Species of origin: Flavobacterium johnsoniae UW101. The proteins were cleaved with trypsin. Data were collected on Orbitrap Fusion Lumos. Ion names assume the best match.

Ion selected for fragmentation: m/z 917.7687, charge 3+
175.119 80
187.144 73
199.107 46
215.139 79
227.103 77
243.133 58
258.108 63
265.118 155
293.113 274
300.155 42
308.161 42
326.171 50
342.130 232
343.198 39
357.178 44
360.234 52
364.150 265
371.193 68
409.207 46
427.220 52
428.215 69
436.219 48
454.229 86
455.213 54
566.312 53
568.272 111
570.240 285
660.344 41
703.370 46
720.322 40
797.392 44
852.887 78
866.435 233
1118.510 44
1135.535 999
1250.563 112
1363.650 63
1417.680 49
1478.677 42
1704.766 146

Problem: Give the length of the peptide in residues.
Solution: Residues: 23.

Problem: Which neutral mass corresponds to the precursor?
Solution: M = (m/z − 1.00728) × 3 = 2750.284 Da.

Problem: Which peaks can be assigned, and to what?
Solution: y9 = 1135.535, int. PEDID = 570.240, b2 = 293.113, b3 = 364.150, y6 = 866.435, int. PED = 342.130, a2 = 265.118, y14 = 1704.766, y10 = 1250.563, y9++ = 568.272, y1 = 175.119, int. IT = 215.139, y14++ = 852.887, int. PE = 227.103, int. IT-CO = 187.144, int. QE = 258.108, y11 = 1363.650, int. IPED = 455.213, y4 = 566.312, int. IDP = 326.171, y5 = 703.370, int. PE-CO = 199.107, int. VQE = 357.178, y9-NH3 = 1118.510, y12 = 1478.677, b6 = 720.322

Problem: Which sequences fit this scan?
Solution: YEAVQEITIPEDIDPGDYHFMIR
Confidence: confident
Probable second peptide in the scan: IEGAGMAFESETIDYGTIAHNADGKR, charge 3, m/z 918.44; its peaks: b2 = 243.133, b3 = 300.155, y3 = 360.234, b4 = 371.193, b5 = 428.215, y6 = 660.344, y13 = 1417.680